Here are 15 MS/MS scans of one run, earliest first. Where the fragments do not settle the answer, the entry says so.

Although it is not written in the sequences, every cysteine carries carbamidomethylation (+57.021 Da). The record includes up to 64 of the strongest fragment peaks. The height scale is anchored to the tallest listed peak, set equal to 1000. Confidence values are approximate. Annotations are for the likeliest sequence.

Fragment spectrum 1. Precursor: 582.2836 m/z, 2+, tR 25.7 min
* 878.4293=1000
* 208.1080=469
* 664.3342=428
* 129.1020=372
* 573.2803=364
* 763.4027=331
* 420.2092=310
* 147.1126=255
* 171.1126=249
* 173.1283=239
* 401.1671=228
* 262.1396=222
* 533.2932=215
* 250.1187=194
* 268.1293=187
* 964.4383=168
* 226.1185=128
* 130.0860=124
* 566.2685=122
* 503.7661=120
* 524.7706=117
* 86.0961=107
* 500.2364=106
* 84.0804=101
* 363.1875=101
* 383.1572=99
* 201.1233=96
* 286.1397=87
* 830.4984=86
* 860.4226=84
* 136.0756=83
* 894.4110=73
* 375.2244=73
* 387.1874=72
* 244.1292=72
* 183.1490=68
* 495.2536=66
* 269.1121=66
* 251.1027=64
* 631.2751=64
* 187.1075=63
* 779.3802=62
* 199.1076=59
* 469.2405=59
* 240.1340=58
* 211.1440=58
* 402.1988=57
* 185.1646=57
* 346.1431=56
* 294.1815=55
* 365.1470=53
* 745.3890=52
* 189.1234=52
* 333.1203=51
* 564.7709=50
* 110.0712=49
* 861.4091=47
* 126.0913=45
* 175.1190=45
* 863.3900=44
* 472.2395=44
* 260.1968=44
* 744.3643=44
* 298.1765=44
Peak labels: no ion series assigned
Assignment: no peptide assigned

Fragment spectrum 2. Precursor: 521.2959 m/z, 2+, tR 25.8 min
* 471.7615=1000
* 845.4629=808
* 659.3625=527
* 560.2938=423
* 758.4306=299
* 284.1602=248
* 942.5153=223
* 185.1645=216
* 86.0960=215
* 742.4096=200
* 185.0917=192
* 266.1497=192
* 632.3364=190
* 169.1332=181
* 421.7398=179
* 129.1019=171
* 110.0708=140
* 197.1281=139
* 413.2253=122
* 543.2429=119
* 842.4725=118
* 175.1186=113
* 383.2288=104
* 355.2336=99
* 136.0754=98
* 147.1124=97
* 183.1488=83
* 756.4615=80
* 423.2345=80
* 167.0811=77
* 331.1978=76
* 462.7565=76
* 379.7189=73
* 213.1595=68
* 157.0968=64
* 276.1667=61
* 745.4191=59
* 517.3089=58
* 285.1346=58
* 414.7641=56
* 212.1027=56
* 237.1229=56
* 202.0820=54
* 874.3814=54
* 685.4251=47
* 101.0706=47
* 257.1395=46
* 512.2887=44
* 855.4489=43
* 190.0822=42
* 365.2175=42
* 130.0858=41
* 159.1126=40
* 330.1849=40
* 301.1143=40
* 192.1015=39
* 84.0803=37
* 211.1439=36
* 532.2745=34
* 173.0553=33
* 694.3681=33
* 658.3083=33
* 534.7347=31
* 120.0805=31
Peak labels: no ion series assigned
Assignment: no confident match

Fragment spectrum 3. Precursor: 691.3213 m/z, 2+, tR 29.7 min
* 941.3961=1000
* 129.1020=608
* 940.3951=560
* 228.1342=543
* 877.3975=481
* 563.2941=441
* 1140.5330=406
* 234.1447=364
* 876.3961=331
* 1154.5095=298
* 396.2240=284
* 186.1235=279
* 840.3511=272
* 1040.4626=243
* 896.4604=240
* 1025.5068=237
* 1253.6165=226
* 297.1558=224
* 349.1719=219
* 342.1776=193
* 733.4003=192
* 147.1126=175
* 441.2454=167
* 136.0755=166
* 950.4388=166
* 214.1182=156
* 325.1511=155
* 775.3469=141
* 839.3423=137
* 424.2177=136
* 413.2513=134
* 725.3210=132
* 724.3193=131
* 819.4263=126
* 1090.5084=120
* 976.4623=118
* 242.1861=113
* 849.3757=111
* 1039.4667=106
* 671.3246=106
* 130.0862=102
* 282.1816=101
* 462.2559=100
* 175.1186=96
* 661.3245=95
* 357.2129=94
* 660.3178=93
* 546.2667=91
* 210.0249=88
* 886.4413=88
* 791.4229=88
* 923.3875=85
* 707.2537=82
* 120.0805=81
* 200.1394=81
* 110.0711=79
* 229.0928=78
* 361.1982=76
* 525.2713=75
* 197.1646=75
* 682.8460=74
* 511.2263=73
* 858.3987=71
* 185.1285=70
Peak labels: no ion series assigned
Assignment: no peptide assigned

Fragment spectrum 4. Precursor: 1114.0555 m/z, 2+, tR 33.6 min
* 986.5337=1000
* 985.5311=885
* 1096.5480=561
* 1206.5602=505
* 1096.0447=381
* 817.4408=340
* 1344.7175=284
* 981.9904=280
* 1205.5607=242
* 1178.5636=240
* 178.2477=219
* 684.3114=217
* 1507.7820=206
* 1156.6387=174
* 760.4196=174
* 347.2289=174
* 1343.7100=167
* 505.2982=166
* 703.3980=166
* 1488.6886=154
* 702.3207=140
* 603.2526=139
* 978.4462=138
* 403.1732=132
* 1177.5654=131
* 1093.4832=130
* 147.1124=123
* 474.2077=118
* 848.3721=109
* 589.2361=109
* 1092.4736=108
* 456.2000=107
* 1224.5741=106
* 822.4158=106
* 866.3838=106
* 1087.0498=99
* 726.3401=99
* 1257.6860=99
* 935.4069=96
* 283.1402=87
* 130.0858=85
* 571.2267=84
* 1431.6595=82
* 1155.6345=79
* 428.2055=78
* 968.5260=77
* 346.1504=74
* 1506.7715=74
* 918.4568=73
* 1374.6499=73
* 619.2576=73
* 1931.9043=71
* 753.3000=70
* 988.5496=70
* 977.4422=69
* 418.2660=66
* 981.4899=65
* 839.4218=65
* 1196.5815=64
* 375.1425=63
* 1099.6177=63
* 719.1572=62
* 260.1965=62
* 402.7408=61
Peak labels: no ion series assigned
Assignment: unknown

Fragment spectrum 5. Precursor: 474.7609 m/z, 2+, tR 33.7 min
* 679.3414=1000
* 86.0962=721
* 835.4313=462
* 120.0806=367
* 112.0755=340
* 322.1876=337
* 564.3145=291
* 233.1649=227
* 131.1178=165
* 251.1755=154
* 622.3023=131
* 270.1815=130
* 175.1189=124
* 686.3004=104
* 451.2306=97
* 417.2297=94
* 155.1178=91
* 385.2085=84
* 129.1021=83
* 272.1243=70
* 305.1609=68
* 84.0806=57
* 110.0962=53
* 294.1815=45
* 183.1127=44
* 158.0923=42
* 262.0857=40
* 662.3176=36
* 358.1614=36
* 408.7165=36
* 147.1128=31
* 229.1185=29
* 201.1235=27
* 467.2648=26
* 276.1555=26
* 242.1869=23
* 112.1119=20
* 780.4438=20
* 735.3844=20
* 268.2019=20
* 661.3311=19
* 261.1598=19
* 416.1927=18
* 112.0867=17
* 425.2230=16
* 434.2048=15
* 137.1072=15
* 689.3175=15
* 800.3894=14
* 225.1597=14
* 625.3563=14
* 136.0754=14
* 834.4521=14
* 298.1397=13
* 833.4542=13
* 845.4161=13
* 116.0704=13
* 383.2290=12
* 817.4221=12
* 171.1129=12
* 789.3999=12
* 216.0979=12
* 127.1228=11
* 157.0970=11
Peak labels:
86.10	immonium L/I
112.09	immonium R-NH3
120.08	immonium F
129.10	a2
157.10	b2
158.09	y1-NH3
175.12	y1
272.12	b3
385.21	b4
425.22	y7++
434.20	y3-NH3
451.23	y3
564.31	y4
Assignment: VGDLIFER
P(correct): 0.75
Lower-ranked matches: VGDLIEFR (confidence 0.05); something unlisted (confidence 0.20)

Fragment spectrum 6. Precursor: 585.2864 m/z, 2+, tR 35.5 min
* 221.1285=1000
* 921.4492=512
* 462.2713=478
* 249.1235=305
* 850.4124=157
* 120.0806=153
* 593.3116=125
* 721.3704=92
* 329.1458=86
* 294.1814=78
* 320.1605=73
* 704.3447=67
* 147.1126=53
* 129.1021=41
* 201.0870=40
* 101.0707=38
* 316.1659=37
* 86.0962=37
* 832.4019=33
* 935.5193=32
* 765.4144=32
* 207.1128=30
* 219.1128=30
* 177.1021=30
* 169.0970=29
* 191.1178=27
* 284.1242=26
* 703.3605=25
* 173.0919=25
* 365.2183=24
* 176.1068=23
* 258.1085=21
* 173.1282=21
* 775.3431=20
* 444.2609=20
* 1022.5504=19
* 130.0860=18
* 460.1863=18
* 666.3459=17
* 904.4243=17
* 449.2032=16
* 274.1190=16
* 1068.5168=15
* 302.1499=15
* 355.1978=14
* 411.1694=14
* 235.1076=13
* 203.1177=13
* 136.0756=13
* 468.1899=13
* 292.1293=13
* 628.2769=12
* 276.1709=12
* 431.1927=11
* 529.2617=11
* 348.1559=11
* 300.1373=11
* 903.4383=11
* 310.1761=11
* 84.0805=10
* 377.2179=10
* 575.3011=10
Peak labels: no ion series assigned
Assignment: unassigned
Part of the spectrum fits: FSGLVEQVYK (2+), giving y1 147.11, b2 235.11, b3 292.13, y2 310.18, y5 666.35, y6 765.41, y8 935.52, y9 1022.55

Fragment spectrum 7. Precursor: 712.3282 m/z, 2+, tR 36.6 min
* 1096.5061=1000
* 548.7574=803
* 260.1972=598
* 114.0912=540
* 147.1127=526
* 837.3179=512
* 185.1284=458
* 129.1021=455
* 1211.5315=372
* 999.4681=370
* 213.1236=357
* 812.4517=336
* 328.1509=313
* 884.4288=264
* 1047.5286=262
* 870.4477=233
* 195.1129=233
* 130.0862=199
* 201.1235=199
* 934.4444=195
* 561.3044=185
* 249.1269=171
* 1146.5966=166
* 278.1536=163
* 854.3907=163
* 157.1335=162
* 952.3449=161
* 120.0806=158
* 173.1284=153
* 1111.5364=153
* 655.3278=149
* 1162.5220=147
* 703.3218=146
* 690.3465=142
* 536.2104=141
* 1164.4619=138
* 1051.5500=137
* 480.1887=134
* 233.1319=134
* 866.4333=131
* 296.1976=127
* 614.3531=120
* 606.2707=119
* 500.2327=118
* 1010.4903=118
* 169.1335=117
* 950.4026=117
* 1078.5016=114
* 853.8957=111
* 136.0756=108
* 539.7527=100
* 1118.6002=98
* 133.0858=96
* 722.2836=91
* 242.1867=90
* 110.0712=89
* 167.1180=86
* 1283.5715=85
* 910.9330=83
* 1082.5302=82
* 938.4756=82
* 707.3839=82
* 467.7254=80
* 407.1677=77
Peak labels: no ion series assigned
Assignment: unidentified

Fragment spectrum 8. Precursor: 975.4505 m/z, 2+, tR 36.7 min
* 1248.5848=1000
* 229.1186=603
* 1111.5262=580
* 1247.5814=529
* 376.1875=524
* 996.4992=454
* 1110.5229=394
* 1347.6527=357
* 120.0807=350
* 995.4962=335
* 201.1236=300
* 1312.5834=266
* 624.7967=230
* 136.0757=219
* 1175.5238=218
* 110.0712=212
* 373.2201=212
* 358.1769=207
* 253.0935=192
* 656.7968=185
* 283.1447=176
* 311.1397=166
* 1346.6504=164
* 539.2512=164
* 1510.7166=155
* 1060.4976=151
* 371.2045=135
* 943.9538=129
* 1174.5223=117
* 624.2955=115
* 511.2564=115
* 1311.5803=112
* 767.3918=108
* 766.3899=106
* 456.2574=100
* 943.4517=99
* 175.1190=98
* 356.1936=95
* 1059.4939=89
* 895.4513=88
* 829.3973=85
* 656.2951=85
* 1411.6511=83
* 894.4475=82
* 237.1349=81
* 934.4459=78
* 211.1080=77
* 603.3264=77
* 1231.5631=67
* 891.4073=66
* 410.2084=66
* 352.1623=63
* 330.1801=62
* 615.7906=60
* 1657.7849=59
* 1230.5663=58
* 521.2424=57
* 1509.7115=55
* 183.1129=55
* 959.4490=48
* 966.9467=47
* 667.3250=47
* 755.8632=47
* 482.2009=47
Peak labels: no ion series assigned
Assignment: unassigned
Part of the spectrum fits: EVFYVHDTQYFM(ox)PTR (2+), giving y1 175.12, b2 229.12, y3 373.22, b3 376.19, b4 539.25, y5 667.33, y8 1059.49, y9 1174.52, y10 1311.58

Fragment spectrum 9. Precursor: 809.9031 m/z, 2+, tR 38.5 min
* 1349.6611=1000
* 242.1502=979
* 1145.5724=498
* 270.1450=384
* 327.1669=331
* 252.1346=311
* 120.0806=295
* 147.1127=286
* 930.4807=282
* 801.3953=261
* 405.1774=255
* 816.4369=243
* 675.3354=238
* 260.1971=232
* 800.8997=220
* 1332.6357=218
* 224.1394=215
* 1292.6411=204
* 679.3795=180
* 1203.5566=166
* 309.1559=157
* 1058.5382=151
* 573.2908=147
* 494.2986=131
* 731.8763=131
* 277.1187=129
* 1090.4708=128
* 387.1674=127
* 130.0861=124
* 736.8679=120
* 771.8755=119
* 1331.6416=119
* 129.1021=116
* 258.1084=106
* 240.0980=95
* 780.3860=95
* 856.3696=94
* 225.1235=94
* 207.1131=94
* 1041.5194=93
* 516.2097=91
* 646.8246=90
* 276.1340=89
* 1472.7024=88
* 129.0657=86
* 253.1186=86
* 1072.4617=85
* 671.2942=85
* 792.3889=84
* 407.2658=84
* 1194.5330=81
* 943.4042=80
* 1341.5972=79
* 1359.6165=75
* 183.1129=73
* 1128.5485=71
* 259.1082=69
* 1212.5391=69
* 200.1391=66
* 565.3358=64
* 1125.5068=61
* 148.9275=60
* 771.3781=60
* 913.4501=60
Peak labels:
120.08	immonium F
129.10	y1-H2O
130.09	y1-NH3
147.11	y1
183.11	b2-H2O
260.20	y2
270.15	b3-H2O
407.27	y3
800.90	precursor-H2O++
801.40	precursor-NH3++
1194.53	b10-H2O
1203.56	y9
1212.54	b10
1331.64	y10
1341.60	b11-H2O
1359.62	b11
1472.70	b12
Assignment: SISKDCYNIMFLK
P(correct): 0.80
Lower-ranked matches: something unlisted (confidence 0.20)

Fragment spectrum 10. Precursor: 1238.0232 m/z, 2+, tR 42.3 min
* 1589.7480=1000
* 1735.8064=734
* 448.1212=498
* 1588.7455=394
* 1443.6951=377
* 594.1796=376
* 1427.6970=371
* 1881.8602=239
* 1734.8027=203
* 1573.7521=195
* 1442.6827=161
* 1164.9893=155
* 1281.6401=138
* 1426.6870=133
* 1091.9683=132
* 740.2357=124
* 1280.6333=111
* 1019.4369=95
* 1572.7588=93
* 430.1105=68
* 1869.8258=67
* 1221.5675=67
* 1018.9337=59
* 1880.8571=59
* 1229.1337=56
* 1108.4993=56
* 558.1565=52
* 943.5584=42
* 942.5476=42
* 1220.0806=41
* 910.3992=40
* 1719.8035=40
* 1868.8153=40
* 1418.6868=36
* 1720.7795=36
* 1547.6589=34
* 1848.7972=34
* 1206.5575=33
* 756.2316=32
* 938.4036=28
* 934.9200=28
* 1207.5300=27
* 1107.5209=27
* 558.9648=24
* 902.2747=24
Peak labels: no ion series assigned
Assignment: unassigned

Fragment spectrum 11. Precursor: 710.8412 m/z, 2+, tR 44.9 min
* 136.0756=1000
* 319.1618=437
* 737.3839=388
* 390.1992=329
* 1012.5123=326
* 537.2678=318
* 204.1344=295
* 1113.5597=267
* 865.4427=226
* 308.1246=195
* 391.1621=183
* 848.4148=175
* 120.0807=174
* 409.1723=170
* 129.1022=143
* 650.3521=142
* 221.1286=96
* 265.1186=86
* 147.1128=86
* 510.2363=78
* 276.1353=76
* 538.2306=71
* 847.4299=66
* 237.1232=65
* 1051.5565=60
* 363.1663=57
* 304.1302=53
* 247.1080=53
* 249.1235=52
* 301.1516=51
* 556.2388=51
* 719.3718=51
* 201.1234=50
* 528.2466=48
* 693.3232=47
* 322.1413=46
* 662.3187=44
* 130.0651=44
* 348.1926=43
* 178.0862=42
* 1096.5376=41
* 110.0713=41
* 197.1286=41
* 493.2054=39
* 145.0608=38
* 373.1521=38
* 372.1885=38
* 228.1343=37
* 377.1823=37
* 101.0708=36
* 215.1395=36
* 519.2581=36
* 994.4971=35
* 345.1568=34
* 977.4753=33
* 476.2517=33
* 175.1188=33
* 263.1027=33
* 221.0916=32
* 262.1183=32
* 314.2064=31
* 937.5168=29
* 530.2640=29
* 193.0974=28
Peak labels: no ion series assigned
Assignment: no reliable match

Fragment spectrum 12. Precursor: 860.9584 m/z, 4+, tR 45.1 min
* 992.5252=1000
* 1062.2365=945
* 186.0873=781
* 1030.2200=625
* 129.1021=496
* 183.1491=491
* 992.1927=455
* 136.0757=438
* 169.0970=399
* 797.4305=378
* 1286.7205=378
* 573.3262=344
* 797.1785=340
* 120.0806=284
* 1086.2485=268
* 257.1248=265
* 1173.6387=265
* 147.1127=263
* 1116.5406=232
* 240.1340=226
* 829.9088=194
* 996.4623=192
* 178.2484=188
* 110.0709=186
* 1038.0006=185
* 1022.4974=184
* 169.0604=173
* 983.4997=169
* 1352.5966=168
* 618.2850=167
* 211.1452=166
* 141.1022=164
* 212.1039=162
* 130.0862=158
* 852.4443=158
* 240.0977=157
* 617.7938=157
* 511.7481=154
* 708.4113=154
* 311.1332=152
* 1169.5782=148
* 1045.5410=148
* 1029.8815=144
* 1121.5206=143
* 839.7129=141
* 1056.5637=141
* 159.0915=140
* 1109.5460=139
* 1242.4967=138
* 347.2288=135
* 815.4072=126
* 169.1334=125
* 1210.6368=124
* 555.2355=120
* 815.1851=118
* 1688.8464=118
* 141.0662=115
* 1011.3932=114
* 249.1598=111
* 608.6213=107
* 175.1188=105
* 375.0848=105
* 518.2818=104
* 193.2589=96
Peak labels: no ion series assigned
Assignment: not identified

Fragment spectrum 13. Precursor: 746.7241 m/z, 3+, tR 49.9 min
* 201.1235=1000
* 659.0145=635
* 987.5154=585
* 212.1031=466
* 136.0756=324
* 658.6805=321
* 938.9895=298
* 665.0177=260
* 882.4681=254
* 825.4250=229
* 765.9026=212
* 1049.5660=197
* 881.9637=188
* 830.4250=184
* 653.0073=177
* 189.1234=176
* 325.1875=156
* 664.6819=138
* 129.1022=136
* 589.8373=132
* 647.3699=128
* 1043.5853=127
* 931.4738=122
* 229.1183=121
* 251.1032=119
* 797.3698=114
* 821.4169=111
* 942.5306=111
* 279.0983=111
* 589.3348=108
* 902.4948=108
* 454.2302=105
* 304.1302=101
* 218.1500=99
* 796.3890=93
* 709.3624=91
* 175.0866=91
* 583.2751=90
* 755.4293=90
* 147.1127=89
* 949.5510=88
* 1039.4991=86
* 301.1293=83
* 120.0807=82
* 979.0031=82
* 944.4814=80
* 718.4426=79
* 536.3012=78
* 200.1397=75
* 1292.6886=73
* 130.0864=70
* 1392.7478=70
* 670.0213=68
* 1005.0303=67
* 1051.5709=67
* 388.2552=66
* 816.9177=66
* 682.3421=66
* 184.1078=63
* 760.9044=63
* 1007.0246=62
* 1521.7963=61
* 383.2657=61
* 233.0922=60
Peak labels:
120.08	immonium F
129.10	y1-H2O
130.09	y1-NH3
136.08	immonium Y
147.11	y1
589.33	b5
816.92	b14-NH3++
825.43	b14++
881.96	y15++
882.47	y15++ M+1
938.99	b16-NH3++
1392.75	b12
1521.80	b13
Assignment: FEKAIAQYNKQAEQPFTPK
P(correct): 0.45
Lower-ranked matches: something unlisted (confidence 0.55)

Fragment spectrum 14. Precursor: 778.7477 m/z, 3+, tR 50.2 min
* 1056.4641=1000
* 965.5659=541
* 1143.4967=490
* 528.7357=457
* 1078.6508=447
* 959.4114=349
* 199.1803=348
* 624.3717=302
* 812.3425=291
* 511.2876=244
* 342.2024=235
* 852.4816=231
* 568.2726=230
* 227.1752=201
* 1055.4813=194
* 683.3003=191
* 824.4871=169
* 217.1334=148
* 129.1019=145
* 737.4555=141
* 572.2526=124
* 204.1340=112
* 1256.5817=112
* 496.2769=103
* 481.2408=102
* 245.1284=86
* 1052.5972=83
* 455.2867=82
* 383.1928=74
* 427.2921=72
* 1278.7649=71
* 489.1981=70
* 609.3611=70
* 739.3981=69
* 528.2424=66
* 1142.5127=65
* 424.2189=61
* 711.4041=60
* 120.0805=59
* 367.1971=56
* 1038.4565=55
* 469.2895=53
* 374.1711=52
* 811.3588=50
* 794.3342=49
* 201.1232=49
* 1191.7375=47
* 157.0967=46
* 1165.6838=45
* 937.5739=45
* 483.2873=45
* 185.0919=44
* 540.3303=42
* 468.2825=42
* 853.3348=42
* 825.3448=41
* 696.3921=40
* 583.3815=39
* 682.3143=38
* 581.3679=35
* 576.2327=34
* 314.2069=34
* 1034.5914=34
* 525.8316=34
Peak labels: no ion series assigned
Assignment: unidentified
Part of the spectrum fits: IIDIKPDGLLLSPFENSGGYGK (3+), giving y2 204.13, b2 227.18, b3 342.20, y3 367.20, y4 424.22, b4 455.29, y5 481.24, y6 568.27, b5 583.38, y7 682.31, y8 811.36, b8 852.48, b9 965.57, y10 1055.48, b10 1078.65, y11 1142.51, b11 1191.74, b12 1278.76

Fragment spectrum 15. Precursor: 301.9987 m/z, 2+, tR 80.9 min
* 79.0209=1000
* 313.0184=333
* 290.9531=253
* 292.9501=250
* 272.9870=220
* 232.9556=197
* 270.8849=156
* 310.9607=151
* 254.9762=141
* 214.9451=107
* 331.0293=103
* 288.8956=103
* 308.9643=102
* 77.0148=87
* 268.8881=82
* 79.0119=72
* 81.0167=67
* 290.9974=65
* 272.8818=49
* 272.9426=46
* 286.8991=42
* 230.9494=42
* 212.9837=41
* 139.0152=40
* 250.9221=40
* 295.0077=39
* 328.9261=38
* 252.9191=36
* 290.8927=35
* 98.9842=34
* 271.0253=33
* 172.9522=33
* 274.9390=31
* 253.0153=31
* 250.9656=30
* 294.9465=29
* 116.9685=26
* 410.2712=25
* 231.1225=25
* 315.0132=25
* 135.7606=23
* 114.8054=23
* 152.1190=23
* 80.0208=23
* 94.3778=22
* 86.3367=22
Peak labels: no ion series assigned
Assignment: unassigned

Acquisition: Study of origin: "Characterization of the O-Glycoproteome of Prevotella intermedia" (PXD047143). Sampled organism(s): Prevotella intermedia ATCC 25611 = DSM 20706. Recorded for this sample: strain: ATCC 25611. The enzyme used for digestion was trypsin. Instrument | Orbitrap Fusion Lumos.